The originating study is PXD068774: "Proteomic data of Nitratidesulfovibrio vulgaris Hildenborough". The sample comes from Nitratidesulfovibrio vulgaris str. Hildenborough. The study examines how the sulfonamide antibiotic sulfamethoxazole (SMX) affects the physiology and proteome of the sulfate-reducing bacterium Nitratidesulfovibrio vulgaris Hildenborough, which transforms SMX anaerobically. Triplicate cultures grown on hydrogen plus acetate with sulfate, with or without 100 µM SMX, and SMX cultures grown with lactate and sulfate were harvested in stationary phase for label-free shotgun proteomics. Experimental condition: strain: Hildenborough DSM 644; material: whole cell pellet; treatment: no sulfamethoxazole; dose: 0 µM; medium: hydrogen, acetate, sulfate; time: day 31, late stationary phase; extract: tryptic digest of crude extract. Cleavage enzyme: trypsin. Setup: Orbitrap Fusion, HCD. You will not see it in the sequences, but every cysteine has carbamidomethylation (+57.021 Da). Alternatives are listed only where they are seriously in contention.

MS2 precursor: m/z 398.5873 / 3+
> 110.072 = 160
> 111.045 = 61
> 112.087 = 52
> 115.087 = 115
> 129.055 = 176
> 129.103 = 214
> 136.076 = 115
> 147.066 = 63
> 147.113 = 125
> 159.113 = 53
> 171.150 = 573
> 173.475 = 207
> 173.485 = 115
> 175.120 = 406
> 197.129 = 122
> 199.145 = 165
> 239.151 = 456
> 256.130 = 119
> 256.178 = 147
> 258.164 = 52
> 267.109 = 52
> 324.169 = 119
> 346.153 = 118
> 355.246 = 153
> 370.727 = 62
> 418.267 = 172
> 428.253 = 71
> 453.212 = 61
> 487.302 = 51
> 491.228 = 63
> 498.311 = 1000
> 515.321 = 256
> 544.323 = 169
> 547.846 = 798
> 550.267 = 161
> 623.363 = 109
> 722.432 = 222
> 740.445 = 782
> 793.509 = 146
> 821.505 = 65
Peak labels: R-NH3 immonium 112.087; a2 171.150; y1 175.120; int. PV 197.129; b2 199.145; y2-H2O 256.178; y3-H2O 355.246; y7^2 370.727; y4 487.302; y9^2 498.311; y5 544.323; y10^2 547.846; y7 740.445; a8 793.509; b8 821.505
Candidate: VVVRPVGNVVR (confidence 99%)
Modified residues: none
Chemical formula: C53H96N18O13
Calculated monoisotopic mass: 1192.7404 Da
Intensity explained: 58%
Cleavages seen: 7 of 10
Protein's organism: Nitratidesulfovibrio vulgaris
Observed mass: 1192.740 Da
Residues whose order the peaks leave open: V3-R4, P5-V6
Likely co-fragmented peptide: SVHEPMPTGIK (3+, m/z 399.21): y1 147.113; b3 324.169; y4 418.267; b4 453.212; y5 515.321; b5 550.267